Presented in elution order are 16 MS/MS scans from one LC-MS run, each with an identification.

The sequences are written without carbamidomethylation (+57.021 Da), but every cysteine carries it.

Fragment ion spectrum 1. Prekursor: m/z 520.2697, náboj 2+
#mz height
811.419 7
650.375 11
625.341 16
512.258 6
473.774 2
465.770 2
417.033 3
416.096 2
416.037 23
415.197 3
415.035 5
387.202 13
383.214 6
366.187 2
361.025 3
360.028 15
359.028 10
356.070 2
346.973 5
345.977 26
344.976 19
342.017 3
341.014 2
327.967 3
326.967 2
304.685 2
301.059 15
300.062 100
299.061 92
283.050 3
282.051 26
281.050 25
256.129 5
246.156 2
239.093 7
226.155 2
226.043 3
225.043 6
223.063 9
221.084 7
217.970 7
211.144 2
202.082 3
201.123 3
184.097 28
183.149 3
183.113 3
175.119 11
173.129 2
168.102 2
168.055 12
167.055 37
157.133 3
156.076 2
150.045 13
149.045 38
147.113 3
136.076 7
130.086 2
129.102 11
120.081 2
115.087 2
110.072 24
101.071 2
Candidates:
* K[Succinyl]WLEHAR, probability 0.90
Theoretical neutral mass: 1038.5247 Da; Explained intensity: 13%; Cleavages seen: 6 of 6; Measured neutral mass: 1038.525 Da
Fragment annotation:
110.072  H immonium
175.119  y(1)
201.123  a(1)
246.156  y(2)
366.187  y(3)-17
383.214  y(3)
387.202  a(2)
415.197  b(2)
512.258  y(4)
625.341  y(5)
811.419  y(6)

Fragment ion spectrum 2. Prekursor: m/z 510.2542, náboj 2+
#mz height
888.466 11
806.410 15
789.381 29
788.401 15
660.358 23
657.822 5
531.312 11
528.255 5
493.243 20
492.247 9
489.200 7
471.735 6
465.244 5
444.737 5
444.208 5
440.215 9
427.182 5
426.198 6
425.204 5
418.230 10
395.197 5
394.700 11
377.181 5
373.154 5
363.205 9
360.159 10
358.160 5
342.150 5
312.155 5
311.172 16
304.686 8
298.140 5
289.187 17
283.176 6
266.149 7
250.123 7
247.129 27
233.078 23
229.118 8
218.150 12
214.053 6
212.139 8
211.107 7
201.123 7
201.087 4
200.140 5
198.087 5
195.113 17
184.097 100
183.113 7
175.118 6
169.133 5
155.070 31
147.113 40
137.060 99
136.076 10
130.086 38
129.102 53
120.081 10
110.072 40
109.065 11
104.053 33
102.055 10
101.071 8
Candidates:
* MK[Succinyl]ELEAAK, probability 0.90
Theoretical neutral mass: 1018.5005 Da; Explained intensity: 31%; Cleavages seen: 7 of 7; Measured neutral mass: 1018.494 Da
Fragment annotation:
102.055  E immonium
104.053  M immonium
129.102  y(1)-18
130.086  y(1)-17
147.113  y(1)
200.140  y(2)-18
201.123  y(2)-17
218.150  y(2)
289.187  y(3)
342.150  b(2)-18
360.159  b(2)
418.230  y(4)
444.737  y(7)(2+)
489.200  b(3)
531.312  y(5)
660.358  y(6)
888.466  y(7)

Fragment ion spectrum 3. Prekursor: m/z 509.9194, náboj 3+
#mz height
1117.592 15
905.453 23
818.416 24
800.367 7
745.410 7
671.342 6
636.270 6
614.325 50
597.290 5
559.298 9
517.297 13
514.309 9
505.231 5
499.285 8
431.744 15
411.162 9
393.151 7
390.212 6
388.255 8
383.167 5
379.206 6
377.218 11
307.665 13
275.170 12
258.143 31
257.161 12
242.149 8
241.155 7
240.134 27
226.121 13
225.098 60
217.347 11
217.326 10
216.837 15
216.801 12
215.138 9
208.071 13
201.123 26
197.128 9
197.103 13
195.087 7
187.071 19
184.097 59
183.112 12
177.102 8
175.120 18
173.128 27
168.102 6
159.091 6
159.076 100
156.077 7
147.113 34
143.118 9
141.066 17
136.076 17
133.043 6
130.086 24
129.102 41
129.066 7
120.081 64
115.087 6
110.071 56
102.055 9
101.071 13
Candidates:
* DASHPQFK[Succinyl]EIQK, probability 0.99
Theoretical neutral mass: 1526.7365 Da; Explained intensity: 46%; Cleavages seen: 8 of 11; Measured neutral mass: 1526.736 Da
Fragment annotation:
101.071  Q immonium
102.055  E immonium
110.071  H immonium
120.081  F immonium
129.102  y(1)-18
130.086  y(1)-17
147.113  y(1)
159.076  a(2)
187.071  b(2)
257.161  y(2)-18
258.143  y(2)-17
275.170  y(2)
383.167  b(7)-18(2+)
388.255  y(3)
393.151  b(4)-18
411.162  b(4)
499.285  y(4)-18
505.231  internal FK[Succinyl]E
517.297  y(4)
559.298  y(8)(2+)
636.270  b(6)
671.342  y(10)(2+)
745.410  y(5)
1117.592  y(8)

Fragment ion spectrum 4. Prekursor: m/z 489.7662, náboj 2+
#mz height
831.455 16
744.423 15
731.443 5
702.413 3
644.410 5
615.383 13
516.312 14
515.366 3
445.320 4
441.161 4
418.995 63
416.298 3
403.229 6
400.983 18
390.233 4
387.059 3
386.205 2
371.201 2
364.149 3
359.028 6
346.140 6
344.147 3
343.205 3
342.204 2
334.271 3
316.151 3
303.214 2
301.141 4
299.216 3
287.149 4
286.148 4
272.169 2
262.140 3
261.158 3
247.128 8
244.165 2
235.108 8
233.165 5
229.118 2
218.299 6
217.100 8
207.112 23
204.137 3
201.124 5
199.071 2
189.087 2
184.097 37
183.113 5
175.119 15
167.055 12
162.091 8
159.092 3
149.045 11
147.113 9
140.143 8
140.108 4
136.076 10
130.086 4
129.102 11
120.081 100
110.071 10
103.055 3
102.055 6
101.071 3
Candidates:
* FSEVLK[Succinyl]R, probability 0.99
Theoretical neutral mass: 977.5182 Da; Explained intensity: 44%; Cleavages seen: 6 of 6; Measured neutral mass: 977.518 Da
Fragment annotation:
102.055  E immonium
120.081  F immonium
175.119  y(1)
201.124  internal EV-28
207.112  a(2)
217.100  b(2)-18
229.118  internal EV
235.108  b(2)
316.151  internal SEV
342.204  internal LK[Succinyl]
346.140  b(3)-18
364.149  b(3)
386.205  y(2)-17
403.229  y(2)
516.312  y(3)
615.383  y(4)
744.423  y(5)
831.455  y(6)

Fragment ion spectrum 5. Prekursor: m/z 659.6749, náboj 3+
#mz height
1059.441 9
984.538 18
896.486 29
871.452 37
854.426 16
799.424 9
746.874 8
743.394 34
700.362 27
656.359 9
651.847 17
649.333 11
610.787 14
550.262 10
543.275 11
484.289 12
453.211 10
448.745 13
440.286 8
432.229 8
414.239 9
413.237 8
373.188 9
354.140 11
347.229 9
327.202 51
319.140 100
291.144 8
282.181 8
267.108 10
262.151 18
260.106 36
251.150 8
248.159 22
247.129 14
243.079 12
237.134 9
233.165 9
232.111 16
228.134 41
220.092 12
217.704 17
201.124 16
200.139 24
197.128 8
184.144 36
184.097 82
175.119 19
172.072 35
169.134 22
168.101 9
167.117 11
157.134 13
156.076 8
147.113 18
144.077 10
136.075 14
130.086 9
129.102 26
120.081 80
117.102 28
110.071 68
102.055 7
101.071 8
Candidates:
* VCLLHEK[Succinyl]TPVSEHVTK, probability 0.99
Theoretical neutral mass: 1976.0037 Da; Explained intensity: 27%; Cleavages seen: 9 of 15; Measured neutral mass: 1976.003 Da
Fragment annotation:
102.055  E immonium
110.071  H immonium
129.102  y(1)-18
130.086  y(1)-17
147.113  y(1)
232.111  a(2)
248.159  y(2)
260.106  b(2)
347.229  y(3)
354.140  internal SEH
373.188  b(3)
448.745  y(8)(2+)
453.211  internal VSEH
484.289  y(4)
550.262  internal PVSEH
649.333  internal PVSEHV
700.362  y(6)
799.424  y(7)
896.486  y(8)

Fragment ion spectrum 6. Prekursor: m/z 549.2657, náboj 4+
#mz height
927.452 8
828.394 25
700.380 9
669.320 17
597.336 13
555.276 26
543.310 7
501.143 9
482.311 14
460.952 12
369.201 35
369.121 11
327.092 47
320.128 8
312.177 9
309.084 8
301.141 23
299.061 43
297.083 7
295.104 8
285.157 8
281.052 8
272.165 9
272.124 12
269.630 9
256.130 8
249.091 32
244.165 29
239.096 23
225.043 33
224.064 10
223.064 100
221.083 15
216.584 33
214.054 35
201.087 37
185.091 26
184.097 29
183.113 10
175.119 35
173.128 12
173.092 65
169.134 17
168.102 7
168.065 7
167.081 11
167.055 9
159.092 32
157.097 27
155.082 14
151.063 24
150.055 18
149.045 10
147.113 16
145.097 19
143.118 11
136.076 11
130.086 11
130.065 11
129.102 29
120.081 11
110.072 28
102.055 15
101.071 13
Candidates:
* TM[Oxidation]AEAVQNHVK[Succinyl]SLNWGHR, probability 0.90
Theoretical neutral mass: 2193.0385 Da; Explained intensity: 23%; Cleavages seen: 7 of 17; Measured neutral mass: 2193.034 Da
Fragment annotation:
101.071  Q immonium
102.055  E immonium
110.072  H immonium
159.092  W immonium
175.119  y(1)
185.091  b(2)-64
249.091  b(2)
256.130  b(3)-64
269.630  y(4)-17(2+)
312.177  y(2)
320.128  b(3)
369.201  y(3)
555.276  y(4)
669.320  y(5)

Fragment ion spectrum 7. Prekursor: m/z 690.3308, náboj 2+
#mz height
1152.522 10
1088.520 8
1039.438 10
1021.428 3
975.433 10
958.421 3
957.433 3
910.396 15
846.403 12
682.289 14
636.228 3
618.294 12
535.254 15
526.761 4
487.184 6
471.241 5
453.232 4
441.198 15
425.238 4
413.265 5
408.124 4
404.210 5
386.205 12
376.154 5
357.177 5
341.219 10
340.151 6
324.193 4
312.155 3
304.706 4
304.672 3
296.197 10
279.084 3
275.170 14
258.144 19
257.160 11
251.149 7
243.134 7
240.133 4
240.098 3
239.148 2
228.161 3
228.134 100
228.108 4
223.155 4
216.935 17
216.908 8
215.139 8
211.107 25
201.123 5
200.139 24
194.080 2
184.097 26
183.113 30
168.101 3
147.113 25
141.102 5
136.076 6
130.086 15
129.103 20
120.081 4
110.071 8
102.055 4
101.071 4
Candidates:
* LNLEK[Succinyl]M[Oxidation]MEQK, probability 0.95
Theoretical neutral mass: 1378.6472 Da; Explained intensity: 66%; Cleavages seen: 8 of 9; Measured neutral mass: 1378.647 Da
Fragment annotation:
101.071  Q immonium
102.055  E immonium
129.103  y(1)-18
130.086  y(1)-17
147.113  y(1)
200.139  a(2)
211.107  b(2)-17
215.139  internal LE-28
228.134  b(2)
243.134  internal LE
257.160  y(2)-18
258.144  y(2)-17
275.170  y(2)
279.084  internal M[Oxidation]M
324.193  b(3)-17
341.219  b(3)
357.177  internal NLE
376.154  internal K[Succinyl]M[Oxidation]
386.205  y(3)-18
404.210  y(3)
408.124  internal M[Oxidation]ME
453.232  b(4)-17
471.241  internal LEK[Succinyl]
535.254  y(4)
618.294  y(5)-64
682.289  y(5)
846.403  y(6)-64
910.396  y(6)
1021.428  y(7)-18
1039.438  y(7)
1088.520  y(8)-64
1152.522  y(8)

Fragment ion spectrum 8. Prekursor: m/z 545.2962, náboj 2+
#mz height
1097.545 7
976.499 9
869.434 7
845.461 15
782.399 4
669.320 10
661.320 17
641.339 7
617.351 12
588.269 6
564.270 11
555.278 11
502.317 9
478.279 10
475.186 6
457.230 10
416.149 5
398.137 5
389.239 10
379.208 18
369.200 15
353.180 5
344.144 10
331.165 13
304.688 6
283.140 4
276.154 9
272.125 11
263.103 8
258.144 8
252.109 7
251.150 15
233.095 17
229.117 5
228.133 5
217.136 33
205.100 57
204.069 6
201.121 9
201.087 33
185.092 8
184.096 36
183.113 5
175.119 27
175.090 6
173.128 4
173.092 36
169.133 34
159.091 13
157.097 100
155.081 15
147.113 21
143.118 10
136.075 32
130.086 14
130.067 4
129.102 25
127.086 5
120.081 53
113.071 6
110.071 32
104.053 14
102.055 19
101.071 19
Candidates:
* IMK[Succinyl]DILEK, probability 0.99
Theoretical neutral mass: 1088.5787 Da; Explained intensity: 20%; Cleavages seen: 7 of 7; Measured neutral mass: 1088.578 Da
Fragment annotation:
102.055  E immonium
104.053  M immonium
129.102  y(1)-18
130.086  y(1)-17
147.113  y(1)
217.136  a(2)
258.144  y(2)-18
276.154  y(2)
389.239  y(3)
502.317  y(4)
588.269  b(4)
617.351  y(5)
845.461  y(6)
976.499  y(7)

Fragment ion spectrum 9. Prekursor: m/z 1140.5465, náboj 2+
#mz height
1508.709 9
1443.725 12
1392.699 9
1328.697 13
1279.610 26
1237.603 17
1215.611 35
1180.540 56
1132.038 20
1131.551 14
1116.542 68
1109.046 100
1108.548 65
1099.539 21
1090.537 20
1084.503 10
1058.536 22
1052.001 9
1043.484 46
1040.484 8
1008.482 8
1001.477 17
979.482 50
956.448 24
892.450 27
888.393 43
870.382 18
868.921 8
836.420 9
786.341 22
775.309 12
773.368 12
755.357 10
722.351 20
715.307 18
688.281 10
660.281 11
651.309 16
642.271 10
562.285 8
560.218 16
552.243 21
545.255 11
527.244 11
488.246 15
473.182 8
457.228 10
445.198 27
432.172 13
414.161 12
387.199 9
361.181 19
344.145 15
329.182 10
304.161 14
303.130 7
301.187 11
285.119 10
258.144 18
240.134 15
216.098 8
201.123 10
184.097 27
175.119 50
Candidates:
* ISGASEK[Succinyl]DIVHSGLAYTM[Oxidation]ER, probability 0.99
Theoretical neutral mass: 2279.0740 Da; Explained intensity: 78%; Cleavages seen: 15 of 19; Measured neutral mass: 2279.078 Da
Fragment annotation:
175.119  y(1)
201.123  b(2)
216.098  internal SGA
240.134  b(3)-18
258.144  b(3)
301.187  a(4)
303.130  internal SGAS
304.161  y(2)
329.182  b(4)
344.145  internal K[Succinyl]D
387.199  y(3)-64
457.228  internal K[Succinyl]DI
488.246  y(4)-64
527.244  b(6)-18
545.255  b(6)
552.243  y(4)
560.218  internal SEK[Succinyl]D
651.309  y(5)-64
715.307  y(5)
722.351  y(6)-64
755.357  b(7)-18
773.368  b(7)
786.341  y(6)
870.382  b(8)-18
888.393  b(8)
892.450  y(8)-64
956.448  y(8)
979.482  y(9)-64
1001.477  b(9)
1008.482  y(18)-64(2+)
1040.484  y(18)(2+)
1043.484  y(9)
1108.548  prec-64(2+)
1109.046  prec-64(2+)+i
1116.542  y(10)-64
1132.038  prec-17(2+)
1180.540  y(10)
1215.611  y(11)-64
1237.603  b(11)
1279.610  y(11)
1328.697  y(12)-64
1392.699  y(12)
1443.725  y(13)-64

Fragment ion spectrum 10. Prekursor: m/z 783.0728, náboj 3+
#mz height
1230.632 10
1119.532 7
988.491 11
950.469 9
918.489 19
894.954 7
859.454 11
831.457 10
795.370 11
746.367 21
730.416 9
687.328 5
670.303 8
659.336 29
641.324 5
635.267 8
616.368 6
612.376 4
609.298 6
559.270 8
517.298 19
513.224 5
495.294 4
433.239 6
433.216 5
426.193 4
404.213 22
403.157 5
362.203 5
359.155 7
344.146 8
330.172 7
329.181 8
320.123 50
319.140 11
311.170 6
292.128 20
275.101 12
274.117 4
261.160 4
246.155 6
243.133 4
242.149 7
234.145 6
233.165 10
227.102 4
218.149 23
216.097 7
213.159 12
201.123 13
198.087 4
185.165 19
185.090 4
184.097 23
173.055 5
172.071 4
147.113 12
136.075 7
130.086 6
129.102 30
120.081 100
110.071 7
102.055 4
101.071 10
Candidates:
* VIAQTVYGAK[Succinyl]DIELSPEAQSK, probability 0.99
Theoretical neutral mass: 2346.1955 Da; Explained intensity: 33%; Cleavages seen: 10 of 20; Measured neutral mass: 2346.197 Da
Fragment annotation:
101.071  Q immonium
102.055  E immonium
129.102  y(1)-18
130.086  y(1)-17
136.075  Y immonium
147.113  y(1)
185.165  a(2)
213.159  b(2)
234.145  y(2)
292.128  internal YGA
311.170  internal QTV-18
329.181  internal QTV
330.172  y(6)(2+)
362.203  y(3)
433.239  y(4)
495.294  b(5)-18
612.376  b(6)
641.324  y(6)-18
659.336  y(6)
746.367  y(7)
859.454  y(8)
988.491  y(9)

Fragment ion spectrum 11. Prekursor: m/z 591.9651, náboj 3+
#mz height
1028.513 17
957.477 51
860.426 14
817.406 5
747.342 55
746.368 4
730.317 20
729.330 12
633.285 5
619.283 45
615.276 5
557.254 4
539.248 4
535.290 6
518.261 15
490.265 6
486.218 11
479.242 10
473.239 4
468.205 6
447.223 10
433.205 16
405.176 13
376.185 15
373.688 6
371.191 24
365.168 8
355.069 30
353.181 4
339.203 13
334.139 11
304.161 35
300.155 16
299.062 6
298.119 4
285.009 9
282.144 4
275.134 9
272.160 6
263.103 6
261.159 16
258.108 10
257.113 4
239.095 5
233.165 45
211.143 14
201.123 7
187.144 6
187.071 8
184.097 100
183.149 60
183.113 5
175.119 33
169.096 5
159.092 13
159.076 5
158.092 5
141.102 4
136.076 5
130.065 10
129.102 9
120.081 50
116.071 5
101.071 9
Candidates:
* IFDAAK[Succinyl]APIQWEER, probability 0.99
Theoretical neutral mass: 1772.8733 Da; Explained intensity: 74%; Cleavages seen: 12 of 13; Measured neutral mass: 1772.873 Da
Fragment annotation:
101.071  Q immonium
120.081  F immonium
141.102  internal AP-28
158.092  y(1)-17
159.076  internal DA-28
159.092  W immonium
169.096  internal AP
175.119  y(1)
183.149  internal PI-28
187.071  internal DA
211.143  internal PI
233.165  a(2)
258.108  internal DAA
261.159  b(2)
263.103  internal FD
272.160  internal AK[Succinyl]-28
300.155  internal AK[Succinyl]
304.161  y(2)
334.139  internal FDA
339.203  internal PIQ
365.168  y(5)-18(2+)
371.191  internal AAK[Succinyl]
373.688  b(6)(2+)
376.185  b(3)
405.176  internal FDAA
433.205  y(3)
447.223  b(4)
479.242  y(7)(2+)
486.218  internal DAAK[Succinyl]
490.265  a(5)
518.261  b(5)
619.283  y(4)
729.330  y(5)-18
730.317  y(5)-17
746.368  b(6)
747.342  y(5)
817.406  b(7)
860.426  y(6)
957.477  y(7)
1028.513  y(8)

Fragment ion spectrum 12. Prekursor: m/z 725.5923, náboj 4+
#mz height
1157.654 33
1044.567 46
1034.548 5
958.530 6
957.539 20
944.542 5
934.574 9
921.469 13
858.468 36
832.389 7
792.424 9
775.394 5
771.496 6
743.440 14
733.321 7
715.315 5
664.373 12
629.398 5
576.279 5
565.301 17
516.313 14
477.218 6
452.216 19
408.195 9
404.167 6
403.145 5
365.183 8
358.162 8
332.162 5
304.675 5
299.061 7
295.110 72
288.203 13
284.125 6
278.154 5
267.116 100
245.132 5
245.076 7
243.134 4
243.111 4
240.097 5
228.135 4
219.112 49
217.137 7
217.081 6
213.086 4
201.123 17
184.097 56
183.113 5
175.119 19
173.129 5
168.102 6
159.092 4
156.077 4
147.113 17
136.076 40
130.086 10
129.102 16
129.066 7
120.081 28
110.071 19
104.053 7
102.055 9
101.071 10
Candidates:
* EHHLSEVQNM[Oxidation]ASEEK[Succinyl]LEQVLSSMK, probability 0.99
Theoretical neutral mass: 2898.3375 Da; Explained intensity: 23%; Cleavages seen: 12 of 23; Measured neutral mass: 2898.340 Da
Fragment annotation:
101.071  Q immonium
102.055  a(1)
104.053  M immonium
110.071  H immonium
129.102  y(1)-18
130.086  y(1)-17
147.113  y(1)
278.154  y(2)
358.162  b(6)-18(2+)
365.183  y(3)
404.167  b(3)
452.216  y(4)
565.301  y(5)
664.373  y(6)
715.315  b(6)-18
733.321  b(6)
775.394  y(7)-17
792.424  y(7)
832.389  b(7)
921.469  y(8)
1034.548  y(9)

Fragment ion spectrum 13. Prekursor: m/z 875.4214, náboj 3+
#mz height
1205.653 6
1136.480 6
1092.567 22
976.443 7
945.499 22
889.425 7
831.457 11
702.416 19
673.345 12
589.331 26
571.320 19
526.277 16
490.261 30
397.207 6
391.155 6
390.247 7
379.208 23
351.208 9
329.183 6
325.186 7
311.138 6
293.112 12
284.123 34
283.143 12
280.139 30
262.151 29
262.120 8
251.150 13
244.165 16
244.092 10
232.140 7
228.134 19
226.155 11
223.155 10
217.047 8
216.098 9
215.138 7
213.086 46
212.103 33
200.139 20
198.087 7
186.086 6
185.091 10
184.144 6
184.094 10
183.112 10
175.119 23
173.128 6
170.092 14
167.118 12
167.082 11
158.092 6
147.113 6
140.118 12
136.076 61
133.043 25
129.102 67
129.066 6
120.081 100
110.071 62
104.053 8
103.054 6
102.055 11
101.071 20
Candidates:
* AAHVFFTDSCPDALFNELVK[Succinyl]SR, probability 0.99
Theoretical neutral mass: 2623.2377 Da; Explained intensity: 57%; Cleavages seen: 16 of 21; Measured neutral mass: 2623.242 Da
Fragment annotation:
102.055  E immonium
110.071  H immonium
120.081  F immonium
133.043  C(cam) immonium
158.092  y(1)-17
175.119  y(1)
185.091  internal PD-28
213.086  internal PD
216.098  internal NE-28
244.092  internal NE
262.120  internal FN
262.151  y(2)
280.139  b(3)
284.123  internal PDA
379.208  b(4)
397.207  internal PDAL
490.261  y(3)
526.277  b(5)
571.320  y(4)-18
589.331  y(4)
673.345  b(6)
702.416  y(5)
831.457  y(6)
889.425  b(8)
945.499  y(7)
976.443  b(9)
1092.567  y(8)
1136.480  b(10)
1205.653  y(9)

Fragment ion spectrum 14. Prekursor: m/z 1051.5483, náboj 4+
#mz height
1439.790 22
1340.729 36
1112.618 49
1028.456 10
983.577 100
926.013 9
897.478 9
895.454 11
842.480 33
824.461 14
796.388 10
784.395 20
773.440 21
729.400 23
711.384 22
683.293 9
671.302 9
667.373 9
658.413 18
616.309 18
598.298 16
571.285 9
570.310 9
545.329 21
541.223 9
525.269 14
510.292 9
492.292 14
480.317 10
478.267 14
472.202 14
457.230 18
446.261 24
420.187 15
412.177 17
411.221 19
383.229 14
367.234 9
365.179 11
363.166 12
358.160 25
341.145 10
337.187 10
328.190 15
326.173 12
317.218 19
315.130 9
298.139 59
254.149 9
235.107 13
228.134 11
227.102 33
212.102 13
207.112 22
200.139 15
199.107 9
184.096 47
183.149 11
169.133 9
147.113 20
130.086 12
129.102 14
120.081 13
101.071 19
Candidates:
* SFQGPVLIGSAQGGVNIEDVAAENPEAIVK[Succinyl]EPIDIVEGIK, probability 0.90
Theoretical neutral mass: 4202.1634 Da; Explained intensity: 74%; Cleavages seen: 15 of 39; Measured neutral mass: 4202.164 Da
Fragment annotation:
101.071  Q immonium
120.081  F immonium
129.102  y(1)-18
130.086  y(1)-17
147.113  y(1)
199.107  internal PE-28
200.139  internal NI-28
207.112  a(2)
212.102  internal NP
227.102  internal PE
228.134  internal NI
235.107  b(2)
254.149  internal GPV
298.139  internal PEA
315.130  internal AEN
317.218  y(3)
326.173  internal PID
341.145  internal ENP
358.160  internal K[Succinyl]E
363.166  b(3)
367.234  internal GPVL
411.221  internal PEAI
420.187  b(4)
446.261  y(4)
457.230  internal VK[Succinyl]E
472.202  internal NIED
480.317  internal PVLIG
492.292  y(9)(2+)
510.292  internal PEAIV
545.329  y(5)
570.310  internal IVK[Succinyl]E
598.298  b(6)-18
616.309  b(6)
658.413  y(6)
711.384  b(7)-18
773.440  y(7)
824.461  b(8)-18
842.480  b(8)
983.577  y(9)
1112.618  y(10)
1340.729  y(11)
1439.790  y(12)

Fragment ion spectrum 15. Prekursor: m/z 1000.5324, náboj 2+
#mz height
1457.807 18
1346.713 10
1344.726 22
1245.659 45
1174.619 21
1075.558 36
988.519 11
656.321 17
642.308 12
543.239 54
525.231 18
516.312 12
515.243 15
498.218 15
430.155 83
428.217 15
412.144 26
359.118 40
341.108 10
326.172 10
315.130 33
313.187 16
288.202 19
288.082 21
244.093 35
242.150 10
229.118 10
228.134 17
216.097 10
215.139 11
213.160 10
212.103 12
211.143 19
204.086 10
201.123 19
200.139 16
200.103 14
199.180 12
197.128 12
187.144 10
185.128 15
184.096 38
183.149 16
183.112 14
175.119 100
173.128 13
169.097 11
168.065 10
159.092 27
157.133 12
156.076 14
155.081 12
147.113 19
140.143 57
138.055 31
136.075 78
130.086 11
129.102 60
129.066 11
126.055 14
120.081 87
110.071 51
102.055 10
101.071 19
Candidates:
* DDGAAILVAVSNMVQK[Succinyl]IR, probability 0.99
Theoretical neutral mass: 1999.0408 Da; Explained intensity: 45%; Cleavages seen: 12 of 17; Measured neutral mass: 1999.050 Da
Fragment annotation:
101.071  Q immonium
175.119  y(1)
200.103  internal GAA
244.093  internal DGA
288.082  b(3)
288.202  y(2)
313.187  internal GAAI
315.130  internal DGAA
341.108  b(4)-18
359.118  b(4)
412.144  b(5)-18
430.155  b(5)
515.243  a(6)
516.312  y(3)
525.231  b(6)-18
543.239  b(6)
656.321  b(7)
988.519  y(7)
1075.558  y(8)
1174.619  y(9)
1245.659  y(10)
1344.726  y(11)
1457.807  y(12)

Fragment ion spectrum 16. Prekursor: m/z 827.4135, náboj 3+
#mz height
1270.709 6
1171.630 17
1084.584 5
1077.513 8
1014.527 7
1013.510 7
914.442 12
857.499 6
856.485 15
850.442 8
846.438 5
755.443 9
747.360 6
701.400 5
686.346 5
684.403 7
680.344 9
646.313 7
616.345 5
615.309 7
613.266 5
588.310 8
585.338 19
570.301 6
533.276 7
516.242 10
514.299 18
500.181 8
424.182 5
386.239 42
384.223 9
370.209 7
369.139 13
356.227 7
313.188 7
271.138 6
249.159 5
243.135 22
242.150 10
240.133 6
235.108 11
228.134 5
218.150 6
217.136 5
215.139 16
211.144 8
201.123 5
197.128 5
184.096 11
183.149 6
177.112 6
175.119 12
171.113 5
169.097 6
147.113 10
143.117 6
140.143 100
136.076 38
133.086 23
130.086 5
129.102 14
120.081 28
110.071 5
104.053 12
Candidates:
* LEITMLSQGVSMLYSFFM[Oxidation]PAAK, probability 0.90
Theoretical neutral mass: 2479.2201 Da; Explained intensity: 40%; Cleavages seen: 10 of 21; Measured neutral mass: 2479.219 Da
Fragment annotation:
104.053  M immonium
120.081  F immonium
129.102  y(1)-18
130.086  y(1)-17
136.076  Y immonium
147.113  y(1)
201.123  y(2)-17
215.139  a(2)
218.150  y(2)
240.133  internal PAA
243.135  b(2)
386.239  y(4)
516.242  y(5)-17
533.276  y(5)
570.301  b(5)-18
588.310  b(5)
616.345  y(6)-64
680.344  y(6)
701.400  b(6)
850.442  y(8)-64
914.442  y(8)
1013.510  y(9)-64
1077.513  y(9)

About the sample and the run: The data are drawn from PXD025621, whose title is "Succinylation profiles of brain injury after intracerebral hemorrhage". Material from Mus musculus was analysed. The study asks how lysine succinylation of brain proteins changes after intracerebral hemorrhage in mice. Hemorrhage was induced by collagenase injection into the left striatum, with saline-injected sham controls. Brain tissue was taken 3 days later for label-free quantitative succinylproteomics, with three biological replicates per group. The protein sample was treated with trypsin for digestion. Acquisition details: instrument Q Exactive HF, fragmentation HCD.